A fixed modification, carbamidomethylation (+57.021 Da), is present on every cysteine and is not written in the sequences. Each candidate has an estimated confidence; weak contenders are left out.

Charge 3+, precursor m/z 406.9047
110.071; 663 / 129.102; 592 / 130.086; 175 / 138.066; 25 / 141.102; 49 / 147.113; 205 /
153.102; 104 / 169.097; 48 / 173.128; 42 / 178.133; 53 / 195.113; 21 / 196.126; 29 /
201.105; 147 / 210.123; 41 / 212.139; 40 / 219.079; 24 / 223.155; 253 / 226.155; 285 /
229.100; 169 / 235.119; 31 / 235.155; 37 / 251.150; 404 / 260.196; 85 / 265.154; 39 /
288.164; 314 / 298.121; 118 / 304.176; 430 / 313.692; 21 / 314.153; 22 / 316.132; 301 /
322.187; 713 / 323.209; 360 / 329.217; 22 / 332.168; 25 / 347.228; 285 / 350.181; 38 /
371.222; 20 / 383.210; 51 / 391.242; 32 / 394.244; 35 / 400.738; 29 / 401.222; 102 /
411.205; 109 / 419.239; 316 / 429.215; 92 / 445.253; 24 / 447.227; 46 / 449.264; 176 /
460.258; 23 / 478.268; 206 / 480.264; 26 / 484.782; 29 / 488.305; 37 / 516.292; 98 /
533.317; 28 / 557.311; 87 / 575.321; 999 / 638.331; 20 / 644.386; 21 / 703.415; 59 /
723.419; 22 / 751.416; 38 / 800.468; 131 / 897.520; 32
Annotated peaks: imm H 110.071; y1-H2O 129.102; y1-NH3 130.086; internal AP-CO 141.102; y1 147.113; internal AP 169.097; internal PP 195.113; internal PM-CO 201.105; b4^2+ 210.123; internal MS 219.079; a2 223.155; internal PK 226.155; internal PM 229.100; b2 251.150; y2 260.196; y5^2+ 288.164; internal PMS-H2O 298.121; b3-H2O 304.176; b6-H2O^2+ 313.692; internal PMS 316.132; b3 322.187; internal PPK 323.209; y3-H2O 329.217; y3 347.228; b7^2+ 371.222; a4 391.242; internal APPK 394.244; y7^2+ 400.738; b4 419.239; internal PMSL 429.215; y8^2+ 449.264; y4-H2O 460.258; y4 478.268; b9^2+ 480.264; y9^2+ 484.782; b5 516.292; y5-H2O 557.311; y5 575.321; internal PPKPMS 638.331; b6 644.386; y6 703.415; y7 800.468; y8 897.520
Best match: HLAPPKPMSLK (confidence 99%)
Molecular formula: C56H95N15O13S | Mass error: -2.6 ppm | Share of listed intensity explained: 90% | Backbone bonds with an ion: 9 of 10 | Measured neutral mass: 1217.692 Da | Residues the ladder does not order: H1-L2

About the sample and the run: Source organism: Homo sapiens. The technique used to fragment the peptides was HCD.